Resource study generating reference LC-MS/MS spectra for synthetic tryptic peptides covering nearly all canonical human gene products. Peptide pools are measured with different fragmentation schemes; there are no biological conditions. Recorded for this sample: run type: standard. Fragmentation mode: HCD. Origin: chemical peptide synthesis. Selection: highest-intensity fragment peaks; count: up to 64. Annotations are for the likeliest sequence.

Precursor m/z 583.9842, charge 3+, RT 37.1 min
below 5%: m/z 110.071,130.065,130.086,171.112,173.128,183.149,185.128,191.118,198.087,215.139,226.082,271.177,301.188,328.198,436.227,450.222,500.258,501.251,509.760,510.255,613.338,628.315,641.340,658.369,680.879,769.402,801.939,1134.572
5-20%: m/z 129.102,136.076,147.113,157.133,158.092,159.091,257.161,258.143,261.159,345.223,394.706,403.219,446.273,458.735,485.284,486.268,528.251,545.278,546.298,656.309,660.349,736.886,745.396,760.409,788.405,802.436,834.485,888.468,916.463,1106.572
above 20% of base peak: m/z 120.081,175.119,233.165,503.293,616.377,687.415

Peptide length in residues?
Number of residues: 15.

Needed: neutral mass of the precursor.
1748.931 Da, which is the difference m/z − 1.00728 multiplied by 3.

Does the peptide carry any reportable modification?
None.

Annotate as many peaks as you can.
120.081 -> F immonium; 157.133 -> internal AL-CO; 158.092 -> y1-NH3; 171.112 -> internal LG; 175.119 -> y1; 185.128 -> internal AL; 233.165 -> a2; 261.159 -> b2; 271.177 -> y2-NH3; 328.198 -> y3-NH3; 345.223 -> y3; 394.706 -> b6^2; 446.273 -> y4; 450.222 -> b7-NH3^2; 458.735 -> b7^2; 485.284 -> y5-H2O; 486.268 -> y5-NH3; 503.293 -> y5; 528.251 -> internal ERNQ; 546.298 -> b4; 616.377 -> y6; 660.349 -> b5; 680.879 -> y12^2; 687.415 -> y7; 736.886 -> y13-NH3^2; 745.396 -> y13^2; 760.409 -> a6; 788.405 -> b6; 801.939 -> y14^2; 802.436 -> y14^2 13C; 834.485 -> y8; 888.468 -> a7; 916.463 -> b7; 1106.572 -> a9; 1134.572 -> b9

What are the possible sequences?
FLERNQQFALGTGLR
P(correct): 99%
Runners-up: none in contention

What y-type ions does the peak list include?
y1, y3, y4, y5, y6, y7, y8, y12, y13 and y14.

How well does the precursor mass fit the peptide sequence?
m/z calculated: 583.9847. Resulting error: -0.8 ppm.